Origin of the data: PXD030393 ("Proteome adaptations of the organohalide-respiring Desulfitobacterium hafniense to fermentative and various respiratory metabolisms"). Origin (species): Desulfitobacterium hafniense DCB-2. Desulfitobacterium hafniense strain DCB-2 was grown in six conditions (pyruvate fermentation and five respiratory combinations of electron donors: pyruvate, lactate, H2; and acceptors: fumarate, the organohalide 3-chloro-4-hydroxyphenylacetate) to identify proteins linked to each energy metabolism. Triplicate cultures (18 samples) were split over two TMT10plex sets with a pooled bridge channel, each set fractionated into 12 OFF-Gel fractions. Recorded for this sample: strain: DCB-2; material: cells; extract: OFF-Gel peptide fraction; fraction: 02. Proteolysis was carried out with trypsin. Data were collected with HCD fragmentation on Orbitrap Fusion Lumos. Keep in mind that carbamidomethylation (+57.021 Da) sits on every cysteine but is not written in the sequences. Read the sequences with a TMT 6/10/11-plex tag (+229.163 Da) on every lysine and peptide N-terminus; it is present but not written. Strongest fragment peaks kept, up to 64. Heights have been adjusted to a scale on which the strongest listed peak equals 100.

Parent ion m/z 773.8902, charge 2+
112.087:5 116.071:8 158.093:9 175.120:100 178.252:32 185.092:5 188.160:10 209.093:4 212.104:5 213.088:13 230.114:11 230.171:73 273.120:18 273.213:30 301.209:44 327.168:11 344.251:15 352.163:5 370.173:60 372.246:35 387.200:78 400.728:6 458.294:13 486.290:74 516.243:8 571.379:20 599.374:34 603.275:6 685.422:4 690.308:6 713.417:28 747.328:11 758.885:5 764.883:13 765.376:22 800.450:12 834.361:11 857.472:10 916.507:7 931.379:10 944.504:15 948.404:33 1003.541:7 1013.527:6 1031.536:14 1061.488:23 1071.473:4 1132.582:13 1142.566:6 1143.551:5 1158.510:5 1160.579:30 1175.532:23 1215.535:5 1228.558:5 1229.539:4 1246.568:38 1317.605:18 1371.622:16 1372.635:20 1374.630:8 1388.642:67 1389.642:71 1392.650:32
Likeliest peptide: AANINSGSSEPN(+0.98)R
Confidence: near certain, 98%
Competing matches: none in contention
Modified residues: deamidation on N12
Molecular formula: C59[13C]4H104N19[15N]O25
Precursor error: +4.7 ppm
Cleavages seen: 11 of 12
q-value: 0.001
Order not fixed by the main ion series: P11-N12
Peak labels:
175.12,y1
387.20,y3
516.24,y4
603.28,y5
690.31,y6
747.33,y7
834.36,y8
948.40,y9
1061.49,y10
1175.53,y11
1246.57,y12
301.21,b1
372.25,b2
486.29,b3
599.37,b4
713.42,b5
800.45,b6
857.47,b7
944.50,b8
1031.54,b9
1160.58,b10
158.09,y1-NH3
273.12,y2-NH3
370.17,y3-NH3
931.38,y9-NH3
1158.51,y11-NH3
1228.56,y12-H2O
1229.54,y12-NH3
1013.53,b9-H2O
1142.57,b10-H2O
1143.55,b10-NH3
273.21,a1
344.25,a2
458.29,a3
571.38,a4
685.42,a5
916.51,a8
1003.54,a9
1132.58,a10
764.88,precursor-H2O 2+
765.38,precursor-NH3 2+
185.09,int PN(+0.98)-CO
213.09,int PN(+0.98)
112.09,immonium R-NH3
230.17,tag ion